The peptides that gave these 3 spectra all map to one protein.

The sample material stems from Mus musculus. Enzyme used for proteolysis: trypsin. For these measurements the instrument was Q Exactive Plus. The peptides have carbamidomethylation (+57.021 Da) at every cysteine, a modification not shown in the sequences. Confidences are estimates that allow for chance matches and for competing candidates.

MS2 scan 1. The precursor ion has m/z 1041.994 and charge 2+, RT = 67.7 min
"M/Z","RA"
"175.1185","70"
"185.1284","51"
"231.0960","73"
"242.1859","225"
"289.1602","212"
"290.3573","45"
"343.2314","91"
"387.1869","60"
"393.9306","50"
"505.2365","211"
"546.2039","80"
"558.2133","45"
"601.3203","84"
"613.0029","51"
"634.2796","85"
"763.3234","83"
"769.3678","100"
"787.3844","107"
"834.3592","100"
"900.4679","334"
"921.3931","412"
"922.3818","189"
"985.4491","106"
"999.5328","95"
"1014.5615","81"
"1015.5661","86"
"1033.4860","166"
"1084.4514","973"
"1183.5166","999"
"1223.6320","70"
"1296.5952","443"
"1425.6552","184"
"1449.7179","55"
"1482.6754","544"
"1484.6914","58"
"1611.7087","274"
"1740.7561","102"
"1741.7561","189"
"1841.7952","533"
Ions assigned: y_1 175.1185 | int. TE 231.0960 | b_2 242.1859 | y_2 289.1602 | b_3 343.2314 | y_4 505.2365 | b_5 601.3203 | y_5 634.2796 | y_6 763.3234 | b_7-18 769.3678 | b_7 787.3844 | y_7 834.3592 | b_8 900.4679 | y_8 921.3931 | y_17^2 985.4491 | b_9 999.5328 | p-17^2 1033.4860 | y_9 1084.4514 | y_10 1183.5166 | y_11 1296.5952 | y_12 1425.6552 | b_13 1449.7179 | y_13 1482.6754 | y_14 1611.7087 | y_15 1740.7561 | y_15+i 1741.7561 | y_16 1841.7952
Candidate sequences:
* LKTEEGEIVYSAEESENR	0.99

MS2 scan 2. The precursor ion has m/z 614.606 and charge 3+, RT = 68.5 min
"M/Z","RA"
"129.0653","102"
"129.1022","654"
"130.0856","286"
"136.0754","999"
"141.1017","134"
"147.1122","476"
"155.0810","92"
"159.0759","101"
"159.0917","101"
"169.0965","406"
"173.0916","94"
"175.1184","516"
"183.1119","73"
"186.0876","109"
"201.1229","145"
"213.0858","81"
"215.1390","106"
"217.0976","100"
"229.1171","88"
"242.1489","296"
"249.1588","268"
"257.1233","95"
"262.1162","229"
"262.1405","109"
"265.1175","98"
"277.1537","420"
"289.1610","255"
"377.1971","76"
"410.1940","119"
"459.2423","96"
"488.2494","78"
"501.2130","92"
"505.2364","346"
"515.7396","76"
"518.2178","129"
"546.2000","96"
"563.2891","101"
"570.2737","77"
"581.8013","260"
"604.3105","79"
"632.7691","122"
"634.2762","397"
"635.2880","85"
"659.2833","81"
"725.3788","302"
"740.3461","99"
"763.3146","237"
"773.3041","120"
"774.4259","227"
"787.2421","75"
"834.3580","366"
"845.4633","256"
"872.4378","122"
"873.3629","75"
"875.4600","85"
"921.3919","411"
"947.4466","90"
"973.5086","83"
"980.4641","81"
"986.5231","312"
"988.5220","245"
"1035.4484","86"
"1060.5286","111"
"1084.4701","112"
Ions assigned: immonium Y 136.0754 | y_1 175.1184 | b_2-18 213.0858 | y_2 289.1610 | y_4 505.2364 | b_5 546.2000 | y_5 634.2762 | b_6 659.2833 | b_7-18 740.3461 | y_6 763.3146 | y_7 834.3580 | y_8 921.3919 | y_9 1084.4701
Candidate sequences:
* TEEGEIVYSAEESENR	0.99

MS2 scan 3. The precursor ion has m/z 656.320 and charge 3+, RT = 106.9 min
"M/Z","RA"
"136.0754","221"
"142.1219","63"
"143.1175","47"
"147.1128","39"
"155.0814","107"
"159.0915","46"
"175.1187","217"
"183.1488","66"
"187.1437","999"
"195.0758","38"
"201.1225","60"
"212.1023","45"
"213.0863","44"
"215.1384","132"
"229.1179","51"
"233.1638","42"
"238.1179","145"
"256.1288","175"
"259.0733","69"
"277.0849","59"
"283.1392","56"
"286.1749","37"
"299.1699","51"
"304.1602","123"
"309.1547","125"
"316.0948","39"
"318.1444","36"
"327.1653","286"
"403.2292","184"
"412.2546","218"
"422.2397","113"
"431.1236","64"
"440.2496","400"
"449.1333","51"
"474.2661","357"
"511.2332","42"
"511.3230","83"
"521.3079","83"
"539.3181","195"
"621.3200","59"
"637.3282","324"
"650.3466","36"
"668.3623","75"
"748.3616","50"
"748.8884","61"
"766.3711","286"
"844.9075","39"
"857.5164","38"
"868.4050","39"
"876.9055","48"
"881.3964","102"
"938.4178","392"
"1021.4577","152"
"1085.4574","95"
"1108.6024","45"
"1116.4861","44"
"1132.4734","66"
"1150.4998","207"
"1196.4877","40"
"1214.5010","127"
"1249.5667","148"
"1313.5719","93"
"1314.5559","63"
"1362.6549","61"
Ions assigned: immonium Y 136.0754 | int. PG 155.0814 | y_1 175.1187 | a_2 187.1437 | int. VE-28 201.1225 | b_2 215.1384 | int. VE 229.1179 | int. PGT-18 238.1179 | int. PGT 256.1288 | int. EM[Oxidation]-18 259.0733 | int. EM[Oxidation] 277.0849 | int. TAL 286.1749 | y_2 304.1602 | int. PGTA 327.1653 | y_3 403.2292 | int. PGTAL 440.2496 | int. EM[Oxidation]GD 449.1333 | y_4 474.2661 | int. PGTALV 539.3181 | y_5 637.3282 | y_6-18 748.3616 | y_6 766.3711 | y_16-64^2 844.9075 | y_16^2 876.9055 | y_7 881.3964 | y_8 938.4178 | y_9-64 1021.4577 | y_9 1085.4574 | y_10-64 1150.4998 | y_10-18 1196.4877 | y_10 1214.5010 | y_11-64 1249.5667 | y_11 1313.5719 | y_12-64 1362.6549
Candidate sequences:
* TIPGTALVEM[Oxidation]GDEYAVER	0.98

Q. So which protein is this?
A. Heterogeneous nuclear ribonucleoprotein L-like (Hnrnpll, Q921F4).

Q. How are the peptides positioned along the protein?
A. LKTEEGEIVYSAEESENR (27-44), TEEGEIVYSAEESENR (29-44), TIPGTALVEMGDEYAVER (419-436).

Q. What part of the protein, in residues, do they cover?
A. Residue count: 36 covered of 591 total (6%).